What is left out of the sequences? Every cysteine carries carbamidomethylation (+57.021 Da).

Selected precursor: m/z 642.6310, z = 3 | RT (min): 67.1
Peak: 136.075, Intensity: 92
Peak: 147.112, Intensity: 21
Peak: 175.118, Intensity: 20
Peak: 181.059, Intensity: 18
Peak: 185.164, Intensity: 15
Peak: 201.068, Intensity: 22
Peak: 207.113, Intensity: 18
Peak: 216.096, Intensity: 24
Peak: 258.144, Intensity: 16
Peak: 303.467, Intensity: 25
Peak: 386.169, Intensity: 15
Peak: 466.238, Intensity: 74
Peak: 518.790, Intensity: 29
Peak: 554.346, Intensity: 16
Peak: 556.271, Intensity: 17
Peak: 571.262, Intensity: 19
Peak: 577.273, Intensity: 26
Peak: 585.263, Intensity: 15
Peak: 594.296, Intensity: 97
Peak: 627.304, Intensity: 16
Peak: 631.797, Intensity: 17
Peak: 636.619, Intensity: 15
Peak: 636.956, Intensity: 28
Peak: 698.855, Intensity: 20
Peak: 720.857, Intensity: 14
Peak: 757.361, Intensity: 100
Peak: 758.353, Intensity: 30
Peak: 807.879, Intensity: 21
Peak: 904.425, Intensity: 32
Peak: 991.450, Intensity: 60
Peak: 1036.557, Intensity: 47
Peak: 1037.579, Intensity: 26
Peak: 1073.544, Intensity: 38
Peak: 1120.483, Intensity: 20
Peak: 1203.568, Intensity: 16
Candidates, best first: {"NDREKYESFYQSFGR": 0.90}
Protein match: Chaperone protein HtpG (htpG, A0ABN3ZK14)
Location: 371-385
Measured neutral mass: 1924.871 Da
Order not fixed by the main ion series: N1-E7, S12-G14
Annotated peaks: 757.361 -> y_6 | 594.296 -> y_5 | 136.075 -> Y immonium | 466.238 -> y_4 | 991.450 -> y_8 | 904.425 -> y_7 | 636.956 -> precursor-NH3^3 | 577.273 -> y_5-NH3 | 216.096 -> int QS | 175.118 -> y_1 | 258.144 -> int EK | 585.263 -> b_9^2 | 636.619 -> precursor-H2O^3

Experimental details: Taxonomy: Bacillus atrophaeus ATCC 9372. Sample conditions: strain: ATCC 9372; material: spores; extract: SDS-PAGE single band, trypsin digest. The proteins were cleaved with trypsin. The instrument in this experiment was Q Exactive HF.